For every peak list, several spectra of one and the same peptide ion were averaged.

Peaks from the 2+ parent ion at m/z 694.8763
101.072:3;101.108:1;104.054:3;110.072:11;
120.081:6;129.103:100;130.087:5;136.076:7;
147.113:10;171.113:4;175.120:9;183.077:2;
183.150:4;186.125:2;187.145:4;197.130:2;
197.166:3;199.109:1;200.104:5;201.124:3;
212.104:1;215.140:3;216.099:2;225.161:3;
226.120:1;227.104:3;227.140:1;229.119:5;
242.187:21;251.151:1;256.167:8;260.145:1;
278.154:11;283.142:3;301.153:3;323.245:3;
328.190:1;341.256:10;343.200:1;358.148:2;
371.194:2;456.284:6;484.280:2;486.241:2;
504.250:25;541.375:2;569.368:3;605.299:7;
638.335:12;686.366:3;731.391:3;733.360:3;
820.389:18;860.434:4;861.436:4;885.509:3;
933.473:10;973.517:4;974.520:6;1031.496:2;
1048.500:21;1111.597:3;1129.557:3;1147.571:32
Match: LKVDISQTPEMK, secure
Chemical formula: C60H105N15O20S
Theoretical neutral mass: 1387.7381 Da
Bonds covered: 10 of 11
From protein: D-alanyl-D-alanine endopeptidase (pbpG, P0AFI5)
Residues: 88-99
Species: Escherichia coli
Order not fixed by the main ion series: P9-E10
Matched peaks:
ion	m/z
y1-H2O	129.103
y10	1147.571
y4	504.250
y9	1048.500
b2	242.187
y7	820.389
y11++	638.335
y2	278.154
b3	341.256
y1	147.113
y8	933.473
y5	605.299
b4	456.284
y1-NH3	130.087
DI internal	229.119
TP-CO internal	171.113
immonium Q	101.072
IS internal	201.124
b5	569.368
y6	733.360
p-NH3++	686.366
b3-H2O	323.245
b10	1111.597
immonium M	104.054
PE internal	227.104
b8	885.509
y10-H2O	1129.557
b2-NH3	225.161
PEM internal	358.148
SQ internal	216.099
a5	541.375
y4-H2O	486.241
KVD internal	343.200
TP internal	199.109
VDI internal	328.190
y2-H2O	260.145
immonium K	101.108

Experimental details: The biological source of the sample is Escherichia coli. MS2 fragmentation method: HCD.